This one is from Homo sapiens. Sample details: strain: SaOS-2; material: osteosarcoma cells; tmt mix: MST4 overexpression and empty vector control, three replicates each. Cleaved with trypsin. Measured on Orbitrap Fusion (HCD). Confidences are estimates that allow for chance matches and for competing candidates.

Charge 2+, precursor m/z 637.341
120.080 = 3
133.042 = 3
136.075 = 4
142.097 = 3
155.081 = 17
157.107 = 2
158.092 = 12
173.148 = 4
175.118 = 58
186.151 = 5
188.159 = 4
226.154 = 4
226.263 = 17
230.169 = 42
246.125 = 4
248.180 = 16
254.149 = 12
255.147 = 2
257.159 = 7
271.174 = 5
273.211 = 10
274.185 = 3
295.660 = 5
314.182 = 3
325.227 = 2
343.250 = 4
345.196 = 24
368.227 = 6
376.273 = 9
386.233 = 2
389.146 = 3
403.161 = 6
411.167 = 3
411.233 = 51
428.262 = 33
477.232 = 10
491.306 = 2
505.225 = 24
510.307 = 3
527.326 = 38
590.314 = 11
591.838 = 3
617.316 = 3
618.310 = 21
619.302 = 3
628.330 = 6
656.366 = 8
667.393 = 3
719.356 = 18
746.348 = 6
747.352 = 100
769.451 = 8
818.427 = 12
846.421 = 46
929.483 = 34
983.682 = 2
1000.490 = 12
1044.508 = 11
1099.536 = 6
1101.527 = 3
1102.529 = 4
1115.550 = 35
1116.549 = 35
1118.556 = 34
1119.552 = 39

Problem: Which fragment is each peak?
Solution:
175.12,y(1)+ +R
274.19,y(2)+ +V
428.26,y(4)+ +PG
527.33,y(5)+ +V
656.37,y(6)+ +E
769.45,y(7)+ +I
929.48,y(8)+ +C[+57.0215]
345.20,b(1)+ +[+229.1629]-D
505.23,b(2)+ +C[+57.0215]
618.31,b(3)+ +I
747.35,b(4)+ +E
846.42,b(5)+ +V
1000.49,b(7)+ +PG
157.11,y(1)-H2O+
158.09,y(1)-NH3+
257.16,y(2)-NH3+
314.18,y(3)-NH3+
411.23,y(4)-NH3+
510.31,y(5)-NH3+
477.23,a(2)+
590.31,a(3)+
719.36,a(4)+
818.43,a(5)+
628.33,precursor-H2O++
155.08,internal PG
254.15,internal VPG
403.16,internal C[+57.0215]IE
133.04,imm C(cam)
230.17,cleaved tag

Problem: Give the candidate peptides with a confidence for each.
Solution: [+229.1629]-DC[+57.0215]IEVPGVR
Estimated probability: 99%

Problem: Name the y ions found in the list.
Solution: y1, y2, y4, y5, y6, y7 and y8.